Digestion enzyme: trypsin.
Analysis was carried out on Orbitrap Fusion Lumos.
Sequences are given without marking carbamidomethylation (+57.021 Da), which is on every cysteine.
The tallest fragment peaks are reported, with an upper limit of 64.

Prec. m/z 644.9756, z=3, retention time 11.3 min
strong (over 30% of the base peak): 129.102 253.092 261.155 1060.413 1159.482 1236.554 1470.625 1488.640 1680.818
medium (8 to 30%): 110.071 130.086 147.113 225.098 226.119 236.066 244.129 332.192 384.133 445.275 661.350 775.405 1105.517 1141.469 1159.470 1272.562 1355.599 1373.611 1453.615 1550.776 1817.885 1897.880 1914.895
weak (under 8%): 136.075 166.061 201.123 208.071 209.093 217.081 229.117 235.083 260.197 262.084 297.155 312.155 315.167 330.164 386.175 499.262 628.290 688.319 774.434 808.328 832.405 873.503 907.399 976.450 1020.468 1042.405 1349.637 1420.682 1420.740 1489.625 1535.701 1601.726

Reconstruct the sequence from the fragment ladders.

The 3+ precursor ion, m/z 644.9756, has neutral mass 1931.905 Da.

y series | from C-terminus | start H2O + H+ (19.018):
y1 147.113: +128.095 = K
y2 261.155: +114.042 = N
y3 332.192: +71.037 = A
y4 445.275: +113.083 = L/I
y6 661.350: +216.075 = a mass that would fit D + T, or E + S
y7 774.434: +113.084 = L/I
y8 873.503: +99.069 = V
y? 1420.740: +547.237 = residues not identified by this step
y? 1680.818: +260.078 = a mass that would fit E + M
y? 1817.885: +137.067 = H
Gap between the last y ion and the whole peptide (MH+): 115.03 = D

Here is the b series, read from the N-terminus and starting from a proton (1.007):
b2 253.092: +252.085 = a mass that would fit D + H
b3 384.133: +131.041 = M
b? 1060.413: +676.280 = residues not identified by this step
b? 1159.482: +99.069 = V
b? 1272.562: +113.080 = L/I
b? 1373.611: +101.049 = T
b? 1488.640: +115.029 = D
b? 1601.726: +113.086 = L/I
Gap between the last b ion and the whole peptide (MH+, less water): 313.18 = residues not identified by this step

Given the precursor mass, the b ion at 384.133 and the y ion at 1420.740 break bonds that are 129.05 apart: E

Putting the steps together: DHME[547.237]VLTDLANK. This is not a full sequence. Leu and Ile weigh the same, so both are written L.

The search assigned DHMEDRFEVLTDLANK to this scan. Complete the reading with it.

Gap 547.237 -> DRFE (547.239)
Its calculated mass is 1931.905 Da, and the precursor gives 1931.905.

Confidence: 99%
Peak labels:
| m/z | ion |
|---|---|
| 110.07 | imm(H) |
| 129.10 | y1-H2O+ |
| 130.09 | y1-NH3+ |
| 147.11 | y1+ |
| 201.12 | int(EV-CO) |
| 217.08 | int(TD) |
| 225.10 | a2+ |
| 229.12 | int(EV) |
| 235.08 | b2-H2O+ |
| 244.13 | y2-NH3+ |
| 253.09 | b2+ |
| 261.16 | y2+ |
| 312.16 | int(LTD-H2O) |
| 315.17 | y3-NH3+ |
| 330.16 | int(LTD) |
| 332.19 | y3+ |
| 384.13 | b3+ |
| 445.28 | y4+ |
| 661.35 | y6+ |
| 774.43 | y7+ |
| 832.41 | y14-NH3++ |
| 873.50 | y8+ |
| 1042.41 | b8-H2O+ |
| 1060.41 | b8+ |
| 1141.47 | b9-H2O+ |
| 1159.48 | b9+ |
| 1272.56 | b10+ |
| 1355.60 | b11-H2O+ |
| 1373.61 | b11+ |
| 1420.74 | y12+ |
| 1470.63 | b12-H2O+ |
| 1488.64 | b12+ |
| 1601.73 | b13+ |
| 1680.82 | y14+ |
| 1817.89 | y15+ |